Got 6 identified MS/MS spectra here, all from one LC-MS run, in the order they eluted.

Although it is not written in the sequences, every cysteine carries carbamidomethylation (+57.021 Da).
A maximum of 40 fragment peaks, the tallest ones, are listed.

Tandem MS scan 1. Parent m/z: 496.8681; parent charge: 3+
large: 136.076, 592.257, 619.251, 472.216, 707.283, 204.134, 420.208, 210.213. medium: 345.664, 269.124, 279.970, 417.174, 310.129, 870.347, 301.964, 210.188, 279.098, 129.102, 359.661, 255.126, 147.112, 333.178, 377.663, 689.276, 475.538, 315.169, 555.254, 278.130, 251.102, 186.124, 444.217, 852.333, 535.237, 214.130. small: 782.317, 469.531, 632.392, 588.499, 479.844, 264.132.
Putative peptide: GREEM(+15.99)YDGDSEGK
ID confidence: 0.99
Peak assignments:
ion	m/z
y1	147.11
y2	204.13
y3	333.18
y4	420.21
y5	535.24
y6	592.26
y7	707.28
y8	870.35
b2	214.13
b4	472.22
b5	619.25
b5++	310.13
b6	782.32
y1-H2O	129.10
y2-H2O	186.12
y3-H2O	315.17
y7-H2O	689.28
y8-H2O	852.33
b5-CH4SO	555.25
a4	444.22
p-CH4SO+++	475.54
int. YD-CO	251.10
int. YD	279.10
imm Y	136.08

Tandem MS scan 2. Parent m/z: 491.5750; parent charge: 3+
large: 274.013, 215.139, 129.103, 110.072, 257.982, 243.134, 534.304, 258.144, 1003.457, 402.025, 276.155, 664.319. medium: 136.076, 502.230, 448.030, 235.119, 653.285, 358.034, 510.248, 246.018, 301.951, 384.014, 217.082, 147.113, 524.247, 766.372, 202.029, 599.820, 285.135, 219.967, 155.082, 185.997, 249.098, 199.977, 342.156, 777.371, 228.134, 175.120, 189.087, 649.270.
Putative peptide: IELNPEKEEDEK
ID confidence: 0.99
Peak assignments:
ion	m/z
y1	147.11
y2	276.16
y5	649.27
y6	777.37
y8	1003.46
y8++	502.23
b2	243.13
y1-H2O	129.10
y2-H2O	258.14
a2	215.14
Likely co-fragmented peptide: HFGPAPGVPHSNTKPYVR, charge 4, m/z 491.01; its peaks: y1 175.12, b2 285.14, b3 342.16, b5 510.25, y4 534.30, b7 664.32

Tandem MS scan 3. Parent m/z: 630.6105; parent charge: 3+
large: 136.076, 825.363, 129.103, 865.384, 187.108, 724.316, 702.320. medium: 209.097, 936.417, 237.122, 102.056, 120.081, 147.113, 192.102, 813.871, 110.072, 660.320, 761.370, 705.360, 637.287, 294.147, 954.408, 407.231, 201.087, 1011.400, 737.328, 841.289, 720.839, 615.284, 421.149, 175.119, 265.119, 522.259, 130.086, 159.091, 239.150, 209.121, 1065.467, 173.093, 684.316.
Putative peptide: KQWGDSYAETSDDLM(+15.99)K
ID confidence: 0.99
Peak assignments:
ion	m/z
y1	147.11
y2	294.15
y3	407.23
y4	522.26
y5	637.29
y6	724.32
y7	825.36
y8	954.41
b5	615.28
b6	702.32
b7	865.38
b8	936.42
b9	1065.47
y1-H2O	129.10
y1-NH3	130.09
y6-CH4SO	660.32
y7-CH4SO	761.37
b2-H2O	239.15
b6-H2O	684.32
int. AE-CO	173.09
int. AE	201.09
imm E	102.06
imm Y	136.08
imm W	159.09

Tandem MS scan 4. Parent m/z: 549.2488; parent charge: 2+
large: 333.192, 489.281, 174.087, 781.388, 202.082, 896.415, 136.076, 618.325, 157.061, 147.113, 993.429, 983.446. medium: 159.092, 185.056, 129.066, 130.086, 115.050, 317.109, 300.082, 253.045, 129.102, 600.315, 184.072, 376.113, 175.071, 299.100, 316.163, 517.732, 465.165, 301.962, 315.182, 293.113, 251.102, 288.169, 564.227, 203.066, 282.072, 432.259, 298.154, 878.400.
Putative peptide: NSDYEGVWK
ID confidence: 0.99
Peak assignments:
ion	m/z
y1	147.11
y2	333.19
y3	432.26
y4	489.28
y5	618.33
y6	781.39
y7	896.42
y8	983.45
b2	202.08
b3	317.11
y1-H2O	129.10
y1-NH3	130.09
y2-H2O	315.18
y2-NH3	316.16
y5-H2O	600.32
y7-H2O	878.40
b2-H2O	184.07
b2-NH3	185.06
b3-H2O	299.10
b3-NH3	300.08
a2	174.09
int. SD-CO	175.07
int. SD	203.07
int. YE	293.11
int. DYEG	465.17
imm Y	136.08
imm W	159.09

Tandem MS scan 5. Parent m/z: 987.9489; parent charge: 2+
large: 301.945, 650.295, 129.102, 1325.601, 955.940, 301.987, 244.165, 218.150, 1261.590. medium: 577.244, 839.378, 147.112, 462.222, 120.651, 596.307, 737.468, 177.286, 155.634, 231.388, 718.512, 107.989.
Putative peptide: KFMQDPM(+15.99)EIYVDDEAK
ID confidence: 0.90
Peak assignments:
ion	m/z
y1	147.11
y2	218.15
y4	462.22
y5	577.24
y7	839.38
y11	1325.60
b5	650.30
y1-H2O	129.10
y11-CH4SO	1261.59
p-CH4SO++	955.94

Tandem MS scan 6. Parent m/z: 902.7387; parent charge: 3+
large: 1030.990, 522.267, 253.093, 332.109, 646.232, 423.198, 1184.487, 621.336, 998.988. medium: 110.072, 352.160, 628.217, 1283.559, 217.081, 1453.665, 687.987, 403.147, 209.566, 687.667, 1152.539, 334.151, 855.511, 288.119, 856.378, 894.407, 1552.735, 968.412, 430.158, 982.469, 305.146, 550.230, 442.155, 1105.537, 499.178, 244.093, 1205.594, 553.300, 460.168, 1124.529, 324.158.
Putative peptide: TDDAGGEPPEFGAAADGDADRNM(+15.99)ILGK
ID confidence: 0.90
Peak assignments:
ion	m/z
y11	1205.59
y19++	982.47
y20++	1030.99
y23++	1152.54
b2	217.08
b3	332.11
b4	403.15
b5	460.17
b7	646.23
y20-CH4SO++	998.99
b5-H2O	442.16
b6-H2O	499.18
b7-H2O	628.22
int. DAG	244.09
int. EPP	324.16
Likely co-fragmented peptide: HDVAVVSEAAFENCEK, charge 2, m/z 902.91; its peaks: b2 253.09, b3 352.16, b4 423.20, b5 522.27, y4 550.23, b6 621.34, y8 968.41, y10 1184.49, y11 1283.56, y13 1453.67, y14 1552.74

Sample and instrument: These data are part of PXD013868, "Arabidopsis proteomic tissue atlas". Source species: Arabidopsis thaliana. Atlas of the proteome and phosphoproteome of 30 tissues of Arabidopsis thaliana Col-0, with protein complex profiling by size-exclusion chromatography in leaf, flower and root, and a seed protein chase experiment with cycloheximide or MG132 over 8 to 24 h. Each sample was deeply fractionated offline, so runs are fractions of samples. Tissues homogenized, trypsin digested; full proteome fractionated by hydrophilic strong anion exchange (24 fractions), phosphopeptides IMAC-enriched and basic RP fractionated; native SEC (Superose 6, 80 fractions); DDA on Q Exactive HF. Recorded for this sample: strain: Columbia-0; genotype: wild type. The peptides come from proteins digested with trypsin. MS/MS on Q Exactive HF, fragmentation by HCD.